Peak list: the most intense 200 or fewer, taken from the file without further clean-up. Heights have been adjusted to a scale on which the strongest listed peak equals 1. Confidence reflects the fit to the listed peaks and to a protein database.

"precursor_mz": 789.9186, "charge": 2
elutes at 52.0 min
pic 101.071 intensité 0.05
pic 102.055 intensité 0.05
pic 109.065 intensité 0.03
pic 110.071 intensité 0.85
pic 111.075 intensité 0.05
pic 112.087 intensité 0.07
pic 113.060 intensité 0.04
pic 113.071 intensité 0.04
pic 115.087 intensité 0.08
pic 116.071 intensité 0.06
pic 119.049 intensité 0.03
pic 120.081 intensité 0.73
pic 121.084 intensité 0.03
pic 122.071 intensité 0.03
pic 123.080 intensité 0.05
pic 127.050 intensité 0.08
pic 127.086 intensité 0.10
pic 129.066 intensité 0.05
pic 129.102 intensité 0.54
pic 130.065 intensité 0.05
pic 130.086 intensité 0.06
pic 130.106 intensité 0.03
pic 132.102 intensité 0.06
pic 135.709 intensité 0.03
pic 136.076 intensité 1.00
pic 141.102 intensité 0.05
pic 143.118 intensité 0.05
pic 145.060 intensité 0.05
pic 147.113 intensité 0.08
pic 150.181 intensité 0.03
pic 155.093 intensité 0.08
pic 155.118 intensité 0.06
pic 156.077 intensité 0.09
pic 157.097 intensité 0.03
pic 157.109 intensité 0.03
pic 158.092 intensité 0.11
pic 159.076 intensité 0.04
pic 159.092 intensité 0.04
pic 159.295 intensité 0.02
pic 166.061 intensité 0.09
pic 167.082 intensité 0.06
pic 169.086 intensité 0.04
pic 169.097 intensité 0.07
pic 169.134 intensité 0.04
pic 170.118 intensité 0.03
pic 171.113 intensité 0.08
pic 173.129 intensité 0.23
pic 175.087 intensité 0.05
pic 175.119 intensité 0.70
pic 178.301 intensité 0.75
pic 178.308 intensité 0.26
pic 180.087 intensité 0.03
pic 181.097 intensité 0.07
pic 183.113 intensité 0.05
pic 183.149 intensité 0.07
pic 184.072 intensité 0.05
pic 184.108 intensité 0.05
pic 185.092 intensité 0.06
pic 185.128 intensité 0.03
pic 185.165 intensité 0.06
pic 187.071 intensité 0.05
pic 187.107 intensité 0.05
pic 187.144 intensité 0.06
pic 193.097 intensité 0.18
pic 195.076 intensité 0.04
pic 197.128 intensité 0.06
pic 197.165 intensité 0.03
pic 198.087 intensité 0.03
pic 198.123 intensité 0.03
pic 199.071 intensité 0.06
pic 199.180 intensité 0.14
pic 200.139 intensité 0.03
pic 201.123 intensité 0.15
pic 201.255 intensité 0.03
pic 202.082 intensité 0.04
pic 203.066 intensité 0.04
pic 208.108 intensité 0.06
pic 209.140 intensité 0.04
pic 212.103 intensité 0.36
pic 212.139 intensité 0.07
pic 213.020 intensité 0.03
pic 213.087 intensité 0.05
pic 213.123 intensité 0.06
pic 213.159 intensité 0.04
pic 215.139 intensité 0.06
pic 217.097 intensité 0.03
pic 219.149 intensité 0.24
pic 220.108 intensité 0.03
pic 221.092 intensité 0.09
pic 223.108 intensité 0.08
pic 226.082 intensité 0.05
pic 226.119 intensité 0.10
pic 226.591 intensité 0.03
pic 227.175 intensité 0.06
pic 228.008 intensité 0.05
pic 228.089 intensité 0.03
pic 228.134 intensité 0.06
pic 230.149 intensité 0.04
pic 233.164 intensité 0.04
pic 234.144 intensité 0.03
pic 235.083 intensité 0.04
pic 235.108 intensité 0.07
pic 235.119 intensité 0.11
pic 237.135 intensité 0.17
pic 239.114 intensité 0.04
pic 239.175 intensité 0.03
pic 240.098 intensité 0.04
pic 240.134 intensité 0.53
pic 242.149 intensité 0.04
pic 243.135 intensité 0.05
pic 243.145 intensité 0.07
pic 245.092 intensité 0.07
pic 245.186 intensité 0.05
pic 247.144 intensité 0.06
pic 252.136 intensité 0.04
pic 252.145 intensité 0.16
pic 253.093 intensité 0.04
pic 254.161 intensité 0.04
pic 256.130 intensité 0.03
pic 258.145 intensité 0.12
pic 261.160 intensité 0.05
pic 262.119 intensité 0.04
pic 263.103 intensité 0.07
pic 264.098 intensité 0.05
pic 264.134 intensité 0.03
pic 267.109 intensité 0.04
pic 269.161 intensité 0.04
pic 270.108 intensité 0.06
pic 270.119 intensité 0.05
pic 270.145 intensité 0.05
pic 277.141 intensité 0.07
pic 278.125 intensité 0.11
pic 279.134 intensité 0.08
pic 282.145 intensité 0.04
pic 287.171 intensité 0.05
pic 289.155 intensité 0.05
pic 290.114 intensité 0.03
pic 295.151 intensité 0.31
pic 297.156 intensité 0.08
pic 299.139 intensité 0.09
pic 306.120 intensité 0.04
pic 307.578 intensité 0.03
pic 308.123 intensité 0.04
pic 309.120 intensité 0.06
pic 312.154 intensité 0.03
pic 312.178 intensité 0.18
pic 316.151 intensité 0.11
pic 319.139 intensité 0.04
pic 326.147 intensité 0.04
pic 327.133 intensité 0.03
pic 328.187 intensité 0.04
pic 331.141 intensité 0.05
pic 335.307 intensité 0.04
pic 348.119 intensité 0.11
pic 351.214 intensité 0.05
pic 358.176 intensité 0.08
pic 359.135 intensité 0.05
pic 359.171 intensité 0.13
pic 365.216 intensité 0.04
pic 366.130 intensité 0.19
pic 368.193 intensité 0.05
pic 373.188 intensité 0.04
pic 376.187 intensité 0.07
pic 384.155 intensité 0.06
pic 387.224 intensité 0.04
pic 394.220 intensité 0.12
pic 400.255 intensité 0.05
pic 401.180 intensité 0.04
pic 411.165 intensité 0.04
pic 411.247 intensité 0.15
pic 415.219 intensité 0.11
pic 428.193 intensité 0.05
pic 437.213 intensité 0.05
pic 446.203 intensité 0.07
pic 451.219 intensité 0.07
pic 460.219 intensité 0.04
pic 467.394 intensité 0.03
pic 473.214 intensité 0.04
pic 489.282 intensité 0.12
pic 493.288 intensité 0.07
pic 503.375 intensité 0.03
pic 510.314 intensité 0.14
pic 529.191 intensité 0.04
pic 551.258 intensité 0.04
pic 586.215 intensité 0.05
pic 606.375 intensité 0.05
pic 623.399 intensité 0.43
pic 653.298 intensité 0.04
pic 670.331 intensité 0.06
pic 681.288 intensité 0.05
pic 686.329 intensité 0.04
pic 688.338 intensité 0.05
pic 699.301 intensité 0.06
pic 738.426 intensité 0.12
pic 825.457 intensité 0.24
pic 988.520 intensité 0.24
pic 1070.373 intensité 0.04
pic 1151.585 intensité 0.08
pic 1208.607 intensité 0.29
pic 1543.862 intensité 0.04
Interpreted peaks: 110.071 imm(H), 111.075 imm(H) 13C, 112.087 imm(R-NH3), 127.050 b2-H2O, 136.076 imm(Y), 145.060 b2, 157.109 y1-H2O, 158.092 y1-NH3, 175.119 y1, 230.149 a3, 240.134 b3-H2O, 258.145 b3, 295.151 y2-NH3, 312.178 y2, 316.151 internal-SDI, 328.187 internal-DIV, 348.119 internal-YSD-H2O, 366.130 internal-YSD, 384.155 internal-GYY, 394.220 y3-NH3, 411.247 y3, 415.219 internal-SDIV, 493.288 y4-NH3, 510.314 y4, 529.191 internal-YYSD, 606.375 y5-NH3, 623.399 y5, 738.426 y6, 825.457 y7, 988.520 y8, 1151.585 y9, 1208.607 y10
Assignment: GSLLGYYSDIVVHR
Match probability: 0.99
Close rivals: none
PTMs: none
Chemical formula: C72H111N19O21
Calculated mass: 1577.8202 Da
Bonds covered: 12 of 13
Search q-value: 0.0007
Taxon: Scylla paramamosain
Neutral mass: 1577.823 Da

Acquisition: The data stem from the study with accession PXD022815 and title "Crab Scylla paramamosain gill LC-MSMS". organism=Scylla paramamosain. Protein cleavage by trypsin. Acquisition: HCD on Orbitrap Fusion Lumos.